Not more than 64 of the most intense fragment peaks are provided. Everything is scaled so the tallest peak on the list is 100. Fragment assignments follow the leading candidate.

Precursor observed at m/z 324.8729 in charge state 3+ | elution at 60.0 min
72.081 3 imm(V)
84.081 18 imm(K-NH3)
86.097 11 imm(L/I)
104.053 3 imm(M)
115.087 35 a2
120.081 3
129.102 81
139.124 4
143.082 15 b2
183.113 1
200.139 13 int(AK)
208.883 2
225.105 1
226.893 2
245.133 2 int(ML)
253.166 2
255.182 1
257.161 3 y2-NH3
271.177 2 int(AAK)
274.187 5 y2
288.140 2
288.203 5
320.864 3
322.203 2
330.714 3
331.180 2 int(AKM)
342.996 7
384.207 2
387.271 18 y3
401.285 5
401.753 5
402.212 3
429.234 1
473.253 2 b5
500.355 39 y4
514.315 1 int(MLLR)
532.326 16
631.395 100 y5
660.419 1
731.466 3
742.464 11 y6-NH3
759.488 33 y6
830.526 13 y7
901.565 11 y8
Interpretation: AAAKMLLRV 99%
PTMs: none
Molecular formula: C43H81N13O10S
Error: +1.9 ppm
Bonds covered: 7 of 8
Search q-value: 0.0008
Protein: RISC-loading complex subunit TARBP2 (TARBP2, Q15633)
Residues: 217-225
Organism: Homo sapiens
Neutral mass: 971.597 Da

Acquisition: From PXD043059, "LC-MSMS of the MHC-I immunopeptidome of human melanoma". Sample source (organism): Homo sapiens. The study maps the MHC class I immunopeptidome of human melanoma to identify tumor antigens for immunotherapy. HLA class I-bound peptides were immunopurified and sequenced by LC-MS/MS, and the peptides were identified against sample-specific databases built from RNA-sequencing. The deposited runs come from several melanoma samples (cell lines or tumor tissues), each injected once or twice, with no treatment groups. The sample: extract: MHC class I immunoprecipitated peptides. Protease treatment was omitted before the peptides were measured. For these measurements the instrument was orbitrap.